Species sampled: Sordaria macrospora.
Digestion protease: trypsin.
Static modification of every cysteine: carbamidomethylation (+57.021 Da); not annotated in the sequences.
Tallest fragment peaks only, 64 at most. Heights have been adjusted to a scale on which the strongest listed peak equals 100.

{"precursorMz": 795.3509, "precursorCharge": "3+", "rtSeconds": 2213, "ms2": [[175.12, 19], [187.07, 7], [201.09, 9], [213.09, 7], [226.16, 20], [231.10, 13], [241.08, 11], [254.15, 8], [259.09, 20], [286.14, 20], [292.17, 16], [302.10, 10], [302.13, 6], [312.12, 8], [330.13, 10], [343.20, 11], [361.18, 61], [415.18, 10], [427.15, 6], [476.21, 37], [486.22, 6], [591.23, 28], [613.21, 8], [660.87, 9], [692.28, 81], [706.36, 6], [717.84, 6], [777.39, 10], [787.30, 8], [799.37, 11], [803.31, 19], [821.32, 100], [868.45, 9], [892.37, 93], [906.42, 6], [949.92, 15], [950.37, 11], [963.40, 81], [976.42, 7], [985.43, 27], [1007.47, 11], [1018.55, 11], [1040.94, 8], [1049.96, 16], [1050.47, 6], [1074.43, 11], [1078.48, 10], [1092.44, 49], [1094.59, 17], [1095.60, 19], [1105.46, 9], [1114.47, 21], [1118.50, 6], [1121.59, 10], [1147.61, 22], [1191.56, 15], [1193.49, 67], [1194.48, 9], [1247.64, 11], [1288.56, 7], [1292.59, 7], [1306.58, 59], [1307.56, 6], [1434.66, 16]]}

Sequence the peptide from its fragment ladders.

Neutral mass 2383.031 Da (precursor m/z 795.3509, 3+).

y-ion series, C-terminus onward, starting at 19.018 (water plus a proton):
y1 175.12: +156.10 = R
y? 361.18: +186.06 = a gap that fits W, or A + D, or E + G (order open)
y? 476.21: +115.03 = D
y? 591.23: +115.02 = D
y? 692.28: +101.05 = T
y? 821.32: +129.04 = E
y? 892.37: +71.05 = A
y? 963.40: +71.03 = A
y? 1092.44: +129.04 = E
y? 1193.49: +101.05 = T
y? 1306.58: +113.09 = L/I
y? 1434.66: +128.08 = K
From the final y ion to the full peptide (MH+): 949.38 = an open gap

b ladder from the N-terminus, baseline proton = 1.007:
b? 286.14: +285.13 = a gap that fits E + R, or V + W (order open)
b? 415.18: +129.04 = E
b? 486.22: +71.04 = A
b? 787.30: +301.08 = an open gap
b? 950.37: +163.07 = Y
b? 1191.56: +241.19 = a gap that fits K + L/I (order open)
b? 1292.59: +101.03 = T

These steps get as far as (285.13 Da)EA(301.08 Da)YKLTEAAETDD(186.06 Da)R, leaving the gaps open. Leu and Ile weigh the same, so both are written L.

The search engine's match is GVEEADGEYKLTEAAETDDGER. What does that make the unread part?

The gap of 285.13 is GVE, calculated 285.132.
The gap of 301.08 is DGE, calculated 301.091.
The gap of 186.06 is GE, calculated 186.064.
Total: 2383.030 Da calculated, 2383.031 Da from the precursor.

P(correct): 99%
Annotated peaks: 821.32 [y7], 892.37 [y8], 963.40 [y9], 692.28 [y6], 1193.49 [y11], 361.18 [y3], 1306.58 [y12], 1092.44 [y10], 476.21 [y4], 591.23 [y5], 985.43 [y18^2+], 1114.47 [y20^2+], 259.09 [internal-EE], 286.14 [b3], 803.31 [y7-H2O], 175.12 [y1], 1049.96 [y19^2+], 292.17 [internal-YK], 1434.66 [y13], 949.92 [y17^2+], 1191.56 [b11], 231.10 [internal-TE], 799.37 [y14^2+], 950.37 [b9], 1074.43 [y10-H2O], 241.08 [internal-EE-H2O], 415.18 [b4], 302.10 [internal-DGE], 330.13 [internal-EEA], 1105.46 [b21^2+], 201.09 [internal-EA], 787.30 [b8], 1040.94 [b20^2+], 312.12 [internal-EEA-H2O], 187.07 [internal-AD], 213.09 [internal-TE-H2O], 1288.56 [y12-H2O], 976.42 [y18-H2O^2+], 1292.59 [b12], 717.84 [y13^2+], 486.22 [b5], 302.13 [internal-TEA]